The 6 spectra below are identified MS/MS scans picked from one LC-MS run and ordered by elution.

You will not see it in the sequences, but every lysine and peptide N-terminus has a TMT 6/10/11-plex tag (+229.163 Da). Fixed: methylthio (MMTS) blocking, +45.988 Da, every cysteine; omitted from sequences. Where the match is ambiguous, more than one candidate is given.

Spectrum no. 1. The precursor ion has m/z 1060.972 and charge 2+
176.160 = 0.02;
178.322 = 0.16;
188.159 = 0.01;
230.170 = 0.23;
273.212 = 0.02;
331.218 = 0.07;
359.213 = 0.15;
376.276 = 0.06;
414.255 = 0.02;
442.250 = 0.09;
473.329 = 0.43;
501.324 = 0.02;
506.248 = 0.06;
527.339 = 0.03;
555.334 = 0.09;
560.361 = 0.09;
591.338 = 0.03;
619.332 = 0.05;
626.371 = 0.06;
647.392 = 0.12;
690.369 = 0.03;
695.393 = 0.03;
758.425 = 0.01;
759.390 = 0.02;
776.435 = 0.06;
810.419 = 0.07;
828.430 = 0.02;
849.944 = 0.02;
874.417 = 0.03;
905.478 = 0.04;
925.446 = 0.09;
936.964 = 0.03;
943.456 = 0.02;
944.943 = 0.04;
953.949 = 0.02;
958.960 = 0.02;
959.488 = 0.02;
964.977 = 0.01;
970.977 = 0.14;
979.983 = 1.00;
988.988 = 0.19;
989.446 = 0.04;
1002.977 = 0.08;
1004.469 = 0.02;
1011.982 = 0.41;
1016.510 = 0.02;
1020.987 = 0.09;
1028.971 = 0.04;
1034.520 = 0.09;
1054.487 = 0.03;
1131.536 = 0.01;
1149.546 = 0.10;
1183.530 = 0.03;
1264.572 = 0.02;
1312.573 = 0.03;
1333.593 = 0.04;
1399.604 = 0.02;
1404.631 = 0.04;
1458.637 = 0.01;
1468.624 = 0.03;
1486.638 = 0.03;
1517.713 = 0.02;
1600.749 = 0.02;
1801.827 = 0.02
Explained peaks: {"230.170": "intact tag", "331.218": "a(1)", "359.213": "b(1)", "376.276": "y(1)", "442.250": "b(2)-64", "473.329": "y(2)", "506.248": "b(2)", "555.334": "b(3)-64", "560.361": "y(3)", "591.338": "a(3)", "619.332": "b(3)", "626.371": "b(4)-64", "647.392": "y(4)", "690.369": "b(4)", "758.425": "y(5)-18", "759.390": "b(5)-98", "776.435": "y(5)", "874.417": "b(6)-98", "905.478": "y(6)", "989.446": "b(7)-98", "1011.982": "parent-98^2", "1016.510": "y(7)-18", "1028.971": "parent-64^2", "1034.520": "y(7)", "1131.536": "y(8)-18", "1149.546": "y(8)", "1264.572": "y(9)", "1333.593": "y(10)-98", "1404.631": "y(11)-98", "1517.713": "y(12)-98"}
Top candidate: EM[Oxidation]LAS[Phospho]DDEEESSPK
Conf.: 0.99
Alternative assignments: none close
Formula: C78[13C]8H140N17[15N]2O38PS

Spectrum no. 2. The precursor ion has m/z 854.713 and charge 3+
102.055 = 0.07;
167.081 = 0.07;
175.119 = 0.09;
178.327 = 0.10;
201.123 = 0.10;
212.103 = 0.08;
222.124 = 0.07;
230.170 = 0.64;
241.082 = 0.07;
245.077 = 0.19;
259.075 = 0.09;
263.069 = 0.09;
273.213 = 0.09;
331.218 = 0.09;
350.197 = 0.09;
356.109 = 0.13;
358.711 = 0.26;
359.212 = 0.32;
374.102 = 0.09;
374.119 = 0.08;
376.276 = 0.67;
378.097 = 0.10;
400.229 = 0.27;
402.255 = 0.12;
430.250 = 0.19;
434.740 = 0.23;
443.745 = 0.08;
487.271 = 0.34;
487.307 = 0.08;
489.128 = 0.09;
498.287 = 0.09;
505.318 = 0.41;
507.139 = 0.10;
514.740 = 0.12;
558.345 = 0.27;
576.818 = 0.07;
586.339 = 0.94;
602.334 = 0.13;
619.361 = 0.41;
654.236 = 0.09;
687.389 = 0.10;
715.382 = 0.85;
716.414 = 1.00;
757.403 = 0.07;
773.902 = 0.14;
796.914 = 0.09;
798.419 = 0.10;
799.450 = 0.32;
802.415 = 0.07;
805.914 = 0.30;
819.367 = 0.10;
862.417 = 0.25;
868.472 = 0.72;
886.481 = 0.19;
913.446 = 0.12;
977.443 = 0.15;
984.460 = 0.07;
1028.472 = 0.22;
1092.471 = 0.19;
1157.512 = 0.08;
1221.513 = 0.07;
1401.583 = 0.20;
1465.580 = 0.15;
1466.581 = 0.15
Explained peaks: {"102.055": "immonium E", "201.123": "LS internal", "212.103": "PN internal", "230.170": "intact tag", "245.077": "DE internal", "263.069": "M[Oxidation]D internal", "331.218": "a(1)", "350.197": "y(4)-17^2", "356.109": "DEE-18 internal", "358.711": "y(4)^2", "359.212": "b(1)", "374.119": "DEE internal", "376.276": "y(1)", "378.097": "M[Oxidation]DD internal", "400.229": "y(5)-98^2", "402.255": "a(2)", "430.250": "b(2)", "443.745": "y(6)-98^2", "487.271": "b(3)", "487.307": "y(2)-18", "505.318": "y(2)", "507.139": "EM[Oxidation]DD internal", "558.345": "a(4)", "586.339": "b(4)", "602.334": "y(3)-17", "619.361": "y(3)", "687.389": "a(5)", "715.382": "b(5)", "716.414": "y(4)", "798.419": "b(6)-64", "799.450": "y(5)-98", "862.417": "b(6)", "886.481": "y(6)-98", "913.446": "b(7)-64", "977.443": "b(7)", "984.460": "y(6)", "1028.472": "b(8)-64", "1092.471": "b(8)", "1157.512": "b(9)-64", "1221.513": "b(9)", "1401.583": "b(11)-64", "1465.580": "b(11)", "1466.581": "b(11) 13C"}
Top candidate: EAGVEM[Oxidation]DDEEDLST[Phospho]PNEK
Conf.: 0.98
Alternative assignments: none close
Formula: C96[13C]8H167N22[15N]2O46PS

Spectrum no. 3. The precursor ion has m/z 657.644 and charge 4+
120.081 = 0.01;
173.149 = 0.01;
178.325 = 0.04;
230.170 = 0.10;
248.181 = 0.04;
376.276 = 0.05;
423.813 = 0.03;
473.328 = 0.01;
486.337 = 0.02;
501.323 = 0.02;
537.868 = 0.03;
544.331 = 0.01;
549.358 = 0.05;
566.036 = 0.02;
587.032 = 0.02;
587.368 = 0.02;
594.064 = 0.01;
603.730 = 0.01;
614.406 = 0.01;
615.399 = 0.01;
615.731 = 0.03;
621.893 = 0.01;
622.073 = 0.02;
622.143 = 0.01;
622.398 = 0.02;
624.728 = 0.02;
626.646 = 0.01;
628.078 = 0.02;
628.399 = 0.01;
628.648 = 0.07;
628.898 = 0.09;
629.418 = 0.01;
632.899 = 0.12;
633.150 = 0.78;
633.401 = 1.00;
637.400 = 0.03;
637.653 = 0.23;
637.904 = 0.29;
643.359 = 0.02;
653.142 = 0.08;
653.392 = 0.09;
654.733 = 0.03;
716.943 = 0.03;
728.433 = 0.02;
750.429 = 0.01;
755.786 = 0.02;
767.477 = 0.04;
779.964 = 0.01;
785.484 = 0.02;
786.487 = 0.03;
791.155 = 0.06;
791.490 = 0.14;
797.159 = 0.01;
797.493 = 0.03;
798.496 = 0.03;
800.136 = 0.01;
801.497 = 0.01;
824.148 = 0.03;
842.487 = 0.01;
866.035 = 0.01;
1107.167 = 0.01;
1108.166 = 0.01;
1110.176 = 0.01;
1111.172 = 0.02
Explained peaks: {"230.170": "intact tag", "376.276": "y(1)", "423.813": "y(3)^2", "473.328": "a(3)", "486.337": "b(5)^2", "501.323": "b(3)", "537.868": "y(5)^2", "549.358": "b(7)-98^2", "614.406": "b(4)", "628.399": "b(9)-98^2", "628.898": "y(7)-18^2", "633.150": "parent-98^4", "633.401": "parent-98^4 13C", "637.904": "y(7)^2", "653.142": "parent-18^4", "653.392": "parent-17^4", "716.943": "y(9)^2", "728.433": "b(11)-98^2", "779.964": "y(11)-98^2", "842.487": "b(13)-98^2"}
Top candidate: TGLIKGS[Phospho]GTAEVELKK
Conf.: 0.98
Alternative assignments: none close
Formula: C103[13C]16H208N23[15N]4O35P

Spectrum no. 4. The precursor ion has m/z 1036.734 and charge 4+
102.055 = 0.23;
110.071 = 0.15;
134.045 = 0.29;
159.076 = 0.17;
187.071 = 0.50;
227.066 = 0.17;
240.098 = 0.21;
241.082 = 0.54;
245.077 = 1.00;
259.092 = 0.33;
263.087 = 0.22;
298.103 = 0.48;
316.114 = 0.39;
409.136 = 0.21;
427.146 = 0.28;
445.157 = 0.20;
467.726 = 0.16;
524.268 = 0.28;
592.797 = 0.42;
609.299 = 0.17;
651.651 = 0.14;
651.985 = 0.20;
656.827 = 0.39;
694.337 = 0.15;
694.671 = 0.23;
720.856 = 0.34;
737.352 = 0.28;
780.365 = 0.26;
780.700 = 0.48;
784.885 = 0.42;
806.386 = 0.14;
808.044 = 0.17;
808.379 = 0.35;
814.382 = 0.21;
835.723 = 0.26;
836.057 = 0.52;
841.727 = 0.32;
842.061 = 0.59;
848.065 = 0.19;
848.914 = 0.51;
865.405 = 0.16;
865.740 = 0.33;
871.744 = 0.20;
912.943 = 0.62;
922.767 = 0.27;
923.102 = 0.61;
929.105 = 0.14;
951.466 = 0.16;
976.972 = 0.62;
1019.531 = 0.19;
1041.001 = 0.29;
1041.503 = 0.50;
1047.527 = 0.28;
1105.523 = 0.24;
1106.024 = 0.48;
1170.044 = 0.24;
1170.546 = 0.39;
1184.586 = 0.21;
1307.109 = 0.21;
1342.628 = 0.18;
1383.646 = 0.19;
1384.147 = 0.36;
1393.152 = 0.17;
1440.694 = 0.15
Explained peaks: {"102.055": "immonium E", "110.071": "immonium H", "134.045": "y(1)", "159.076": "GE-28 internal", "187.071": "GE internal", "241.082": "EE-18 internal", "245.077": "y(2)-18", "259.092": "EE internal", "263.087": "y(2)", "298.103": "GEE-18 internal", "316.114": "GEE internal", "445.157": "GEEE internal", "467.726": "b(6)^2", "524.268": "b(7)^2", "592.797": "b(8)^2", "651.651": "b(14)^3", "651.985": "b(14)^3 13C", "656.827": "b(9)^2", "694.337": "b(15)^3", "694.671": "b(15)^3 13C", "720.856": "b(10)^2", "737.352": "b(16)^3", "780.365": "b(17)^3", "780.700": "b(17)^3 13C", "784.885": "b(11)^2", "806.386": "b(5)", "848.914": "b(12)^2", "912.943": "b(13)^2", "976.972": "b(14)^2", "1019.531": "a(7)", "1041.001": "b(15)^2", "1041.503": "b(15)^2 13C", "1047.527": "b(7)", "1105.523": "b(16)^2", "1106.024": "b(16)^2 13C", "1170.044": "b(17)^2", "1170.546": "b(17)^2 13C", "1184.586": "b(8)", "1383.646": "b(22)-18^2", "1384.147": "b(22)-17^2", "1440.694": "b(10)"}
Top candidate: RAACEQLHQQQQQQQEETTAATLLLQGEEEGEED
Conf.: 0.90
Alternative assignments: none close
Formula: C165[13C]4H272N49[15N]O67S2

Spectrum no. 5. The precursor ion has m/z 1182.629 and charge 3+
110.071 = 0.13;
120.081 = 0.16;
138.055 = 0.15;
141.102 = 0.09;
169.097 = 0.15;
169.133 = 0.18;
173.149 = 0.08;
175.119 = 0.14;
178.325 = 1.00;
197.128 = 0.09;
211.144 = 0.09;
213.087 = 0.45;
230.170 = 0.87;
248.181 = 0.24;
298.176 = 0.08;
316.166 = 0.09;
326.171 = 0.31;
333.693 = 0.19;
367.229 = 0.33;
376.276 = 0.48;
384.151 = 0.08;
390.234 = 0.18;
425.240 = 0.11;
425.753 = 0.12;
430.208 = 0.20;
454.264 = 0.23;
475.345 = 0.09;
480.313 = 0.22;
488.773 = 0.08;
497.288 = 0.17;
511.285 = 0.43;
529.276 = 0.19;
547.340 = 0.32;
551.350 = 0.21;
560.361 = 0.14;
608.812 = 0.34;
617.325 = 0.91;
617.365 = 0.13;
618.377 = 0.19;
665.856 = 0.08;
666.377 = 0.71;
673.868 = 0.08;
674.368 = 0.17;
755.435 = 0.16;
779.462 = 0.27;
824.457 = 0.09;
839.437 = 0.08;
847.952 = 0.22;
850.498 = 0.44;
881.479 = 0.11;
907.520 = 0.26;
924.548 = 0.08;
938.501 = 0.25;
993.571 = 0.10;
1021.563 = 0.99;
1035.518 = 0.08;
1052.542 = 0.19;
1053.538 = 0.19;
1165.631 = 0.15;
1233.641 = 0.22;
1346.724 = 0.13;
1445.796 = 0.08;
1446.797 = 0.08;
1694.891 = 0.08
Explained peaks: {"110.071": "immonium H", "120.081": "immonium F", "141.102": "PA-28 internal", "169.097": "PA internal", "169.133": "PV-28 internal", "197.128": "PV internal", "211.144": "LP internal", "213.087": "PD internal", "230.170": "intact tag", "316.166": "PAF internal", "326.171": "PDL internal", "333.693": "b(4)^2", "367.229": "b(1)", "376.276": "y(1)", "384.151": "GNPD internal", "390.234": "b(5)^2", "425.240": "PDLV internal", "425.753": "b(6)^2", "430.208": "PAFN internal", "454.264": "b(7)^2", "480.313": "b(2)", "511.285": "b(8)^2", "529.276": "PAFNV internal", "547.340": "y(3)", "551.350": "b(3)", "608.812": "b(10)-17^2", "617.325": "b(10)^2", "618.377": "y(4)", "666.377": "b(4)", "673.868": "b(11)^2", "755.435": "y(5)", "779.462": "b(5)", "824.457": "y(6)-98", "850.498": "b(6)", "881.479": "y(7)-98", "907.520": "b(7)", "938.501": "y(8)-98", "993.571": "a(8)", "1021.563": "b(8)", "1052.542": "y(9)-98", "1053.538": "y(9)-98 13C", "1165.631": "y(10)-98", "1233.641": "b(10)", "1346.724": "b(11)", "1445.796": "b(12)", "1446.797": "b(12) 13C"}
Top candidate: HIADLAGNPDLVLPVPAFNVINGGS[Phospho]HAGNK
Conf.: 0.99
Alternative assignments: none close
Formula: C150[13C]8H252N41[15N]2O47P

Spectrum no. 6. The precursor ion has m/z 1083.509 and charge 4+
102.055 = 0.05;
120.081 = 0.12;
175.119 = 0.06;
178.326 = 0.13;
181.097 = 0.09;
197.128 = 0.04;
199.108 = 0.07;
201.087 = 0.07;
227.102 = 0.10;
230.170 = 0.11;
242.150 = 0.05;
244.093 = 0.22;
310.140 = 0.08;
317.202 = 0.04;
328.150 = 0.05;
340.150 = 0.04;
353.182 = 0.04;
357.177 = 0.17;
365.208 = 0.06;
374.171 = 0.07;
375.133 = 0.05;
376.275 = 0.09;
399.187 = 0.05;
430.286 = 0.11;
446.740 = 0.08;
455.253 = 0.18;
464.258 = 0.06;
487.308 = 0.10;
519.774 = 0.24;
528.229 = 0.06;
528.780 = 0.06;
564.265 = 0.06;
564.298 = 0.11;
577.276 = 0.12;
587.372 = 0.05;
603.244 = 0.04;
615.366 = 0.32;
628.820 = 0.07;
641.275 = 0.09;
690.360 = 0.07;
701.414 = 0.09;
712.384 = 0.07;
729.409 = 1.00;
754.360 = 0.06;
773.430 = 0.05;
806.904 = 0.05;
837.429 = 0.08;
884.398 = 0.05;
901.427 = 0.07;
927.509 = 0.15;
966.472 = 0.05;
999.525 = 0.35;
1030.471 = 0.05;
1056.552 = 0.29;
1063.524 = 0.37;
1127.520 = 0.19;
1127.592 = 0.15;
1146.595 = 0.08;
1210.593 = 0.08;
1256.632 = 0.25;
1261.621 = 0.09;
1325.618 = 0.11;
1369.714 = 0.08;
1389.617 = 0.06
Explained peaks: {"102.055": "immonium E", "120.081": "immonium F", "175.119": "y(1)", "181.097": "PT-18 internal", "199.108": "PT internal", "201.087": "EA internal", "227.102": "PE internal", "230.170": "intact tag", "242.150": "LQ internal", "244.093": "QD internal", "310.140": "PTE-18 internal", "317.202": "b(1)", "328.150": "PTE internal", "357.177": "LQD internal", "374.171": "FPE internal", "375.133": "QDM internal", "399.187": "PTEA internal", "430.286": "b(2)", "487.308": "b(3)", "528.229": "PTEAE internal", "564.265": "y(9)^2", "577.276": "y(5)-64", "587.372": "a(4)", "615.366": "b(4)", "641.275": "y(5)", "690.360": "y(6)-64", "701.414": "a(5)", "712.384": "b(5)-17", "729.409": "b(5)", "754.360": "y(6)", "837.429": "y(7)-64", "884.398": "y(7)-17", "901.427": "y(7)", "927.509": "b(7)", "966.472": "y(8)-64", "1030.471": "y(8)", "1056.552": "b(8)", "1063.524": "y(9)-64", "1127.520": "y(9)", "1127.592": "b(9)", "1210.593": "y(10)-64", "1256.632": "b(10)", "1325.618": "y(11)-64", "1369.714": "b(11)", "1389.617": "y(11)"}
Top candidate: SLGQNPTEAELQDMINEVDADGNGTIDFPEFLTM[Oxidation]M[Oxidation]AR
Conf.: 0.90
Alternative assignments: none close
Formula: C180[13C]4H289N46[15N]O67S3

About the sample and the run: Origin (species): Mus musculus. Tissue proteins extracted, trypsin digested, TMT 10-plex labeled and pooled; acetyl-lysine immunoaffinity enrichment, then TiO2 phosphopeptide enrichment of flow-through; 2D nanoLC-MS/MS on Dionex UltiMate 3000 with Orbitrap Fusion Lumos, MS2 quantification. The sample: strain: C57BL/6J; material: quadriceps muscle; extract: TiO2 phosphopeptide enrichment (acetyl-lysine flow-through); sex: male; mixed groups: young, aged, aged + Corylin, pooled reference. The digestion used trypsin. The spectra were recorded on Orbitrap Fusion Lumos.